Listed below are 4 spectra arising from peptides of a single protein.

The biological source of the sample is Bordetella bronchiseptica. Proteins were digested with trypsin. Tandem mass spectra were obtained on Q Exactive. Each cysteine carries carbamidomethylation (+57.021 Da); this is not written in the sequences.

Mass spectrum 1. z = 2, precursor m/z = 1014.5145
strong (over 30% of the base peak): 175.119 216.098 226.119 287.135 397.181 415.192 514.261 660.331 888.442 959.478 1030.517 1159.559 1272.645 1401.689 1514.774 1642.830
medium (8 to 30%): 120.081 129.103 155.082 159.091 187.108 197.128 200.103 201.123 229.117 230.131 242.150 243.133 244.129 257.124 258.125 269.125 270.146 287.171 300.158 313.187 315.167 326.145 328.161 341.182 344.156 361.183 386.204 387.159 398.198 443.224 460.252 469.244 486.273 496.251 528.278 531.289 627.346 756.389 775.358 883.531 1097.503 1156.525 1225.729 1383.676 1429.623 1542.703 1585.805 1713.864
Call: VSGAAGAIELEAALDEAVADR (confidence 99%)
Assignments: 175.12 (y1), 187.11 (b2), 200.10 (int. GAA), 201.12 (int. LD-CO), 216.10 (int. SGA), 226.12 (b3-H2O), 229.12 (int. LD), 242.15 (int. GAI), 243.13 (int. IE), 244.13 (b3), 257.12 (int. GAAG), 287.14 (int. SGAA), 287.17 (a4), 313.19 (int. AGAI), 315.17 (b4), 344.16 (y3-NH3), 361.18 (y3), 386.20 (b5), 443.22 (b6), 460.25 (y4), 496.25 (b7-H2O), 514.26 (b7), 531.29 (y5), 627.35 (b8), 660.33 (y6), 756.39 (b9), 775.36 (y7), 888.44 (y8), 959.48 (y9), 1030.52 (y10), 1159.56 (y11), 1272.65 (y12), 1383.68 (y13-H2O), 1401.69 (y13), 1514.77 (y14), 1585.81 (y15), 1642.83 (y16), 1713.86 (y17)

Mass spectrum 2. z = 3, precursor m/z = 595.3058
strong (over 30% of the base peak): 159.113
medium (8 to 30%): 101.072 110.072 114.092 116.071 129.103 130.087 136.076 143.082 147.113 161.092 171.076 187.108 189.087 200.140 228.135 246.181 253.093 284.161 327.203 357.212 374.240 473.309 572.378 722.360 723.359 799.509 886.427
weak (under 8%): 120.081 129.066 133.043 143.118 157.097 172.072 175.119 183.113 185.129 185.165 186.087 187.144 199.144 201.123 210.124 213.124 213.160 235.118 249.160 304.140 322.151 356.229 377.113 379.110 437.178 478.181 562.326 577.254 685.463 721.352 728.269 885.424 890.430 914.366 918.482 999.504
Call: SVSPHDSM(ox)GANLVVQVK (confidence 99%)
Assignments: 101.07 (Q immonium), 110.07 (H immonium), 129.07 (int. GA), 129.10 (y1-H2O), 130.09 (y1-NH3), 147.11 (y1), 159.11 (a2), 185.17 (int. LV-CO), 186.09 (int. AN), 187.11 (b2), 199.14 (int. VV), 200.14 (int. NL-CO), 213.16 (int. LV), 228.14 (int. NL), 235.12 (int. PH), 246.18 (y2), 253.09 (int. HD), 284.16 (int. VSP), 304.14 (int. SPH-H2O), 322.15 (int. SPH), 327.20 (int. NLV), 356.23 (y3-H2O), 357.21 (y3-NH3), 374.24 (y3), 437.18 (int. SPHD), 473.31 (y4), 572.38 (y5), 685.46 (y6), 799.51 (y7), 914.37 (b9)

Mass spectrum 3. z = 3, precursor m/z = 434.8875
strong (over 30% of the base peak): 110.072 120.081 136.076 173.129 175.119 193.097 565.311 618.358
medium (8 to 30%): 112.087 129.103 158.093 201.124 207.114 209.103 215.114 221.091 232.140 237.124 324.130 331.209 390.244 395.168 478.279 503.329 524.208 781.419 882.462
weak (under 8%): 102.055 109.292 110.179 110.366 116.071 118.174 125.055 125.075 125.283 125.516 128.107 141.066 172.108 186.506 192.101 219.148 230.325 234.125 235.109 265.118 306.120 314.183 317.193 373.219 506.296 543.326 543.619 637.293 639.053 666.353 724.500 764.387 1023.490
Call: GEHAEITSFVGR (confidence 99%)
Assignments: 102.06 (E immonium), 110.07 (H immonium), 112.09 (R-NH3 immonium), 120.08 (F immonium), 158.09 (y1-NH3), 175.12 (y1), 215.11 (y2-NH3), 232.14 (y2), 306.12 (b3-H2O), 314.18 (y3-NH3), 324.13 (b3), 331.21 (y3), 395.17 (b4), 478.28 (y4), 524.21 (b5), 565.31 (y5), 637.29 (b6), 666.35 (y6)

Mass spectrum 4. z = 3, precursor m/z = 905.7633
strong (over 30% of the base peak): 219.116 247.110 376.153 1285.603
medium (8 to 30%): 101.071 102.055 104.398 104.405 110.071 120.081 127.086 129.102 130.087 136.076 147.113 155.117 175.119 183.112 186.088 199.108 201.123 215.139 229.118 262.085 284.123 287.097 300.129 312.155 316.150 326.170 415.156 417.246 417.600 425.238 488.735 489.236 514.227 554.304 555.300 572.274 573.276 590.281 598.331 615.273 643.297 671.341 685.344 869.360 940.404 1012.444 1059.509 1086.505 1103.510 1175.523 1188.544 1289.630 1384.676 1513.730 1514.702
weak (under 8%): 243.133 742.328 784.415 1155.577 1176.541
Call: M(ox)VELTVDGNQVEVPEGSMVMHAAQK (confidence 99%)
Assignments: 101.07 (Q immonium), 102.06 (E immonium), 110.07 (H immonium), 129.10 (y1-H2O), 130.09 (y1-NH3), 147.11 (y1), 183.11 (b2-CH4SO), 201.12 (int. TV), 215.14 (int. LT), 219.12 (a2), 229.12 (int. VE), 243.13 (int. EL), 247.11 (b2), 284.12 (int. PEG), 287.10 (int. DGN), 300.13 (int. GNQ), 312.16 (b3-CH4SO), 316.15 (int. TVD), 326.17 (int. EVP), 376.15 (b3), 415.16 (int. DGNQ), 417.25 (y4), 425.24 (b4-CH4SO), 489.24 (b4), 554.30 (y5), 572.27 (b5-H2O), 590.28 (b5), 643.30 (y12^2), 671.34 (b6-H2O), 685.34 (y6), 784.42 (y7), 1059.51 (y10), 1103.51 (b10), 1176.54 (b22-H2O^2), 1188.54 (y11), 1285.60 (y12), 1384.68 (y13), 1513.73 (y14)

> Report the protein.
NADH-quinone oxidoreductase (nuoG, A0ABR4RKZ8).

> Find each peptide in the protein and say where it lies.
MVELTVDGNQVEVPEGSMVMHAAQK (1-25), GEHAEITSFVGR (172-183), SVSPHDSMGANLVVQVK (221-237), VSGAAGAIELEAALDEAVADR (729-749).

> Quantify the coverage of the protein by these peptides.
10% of the sequence (75 out of 775 residues).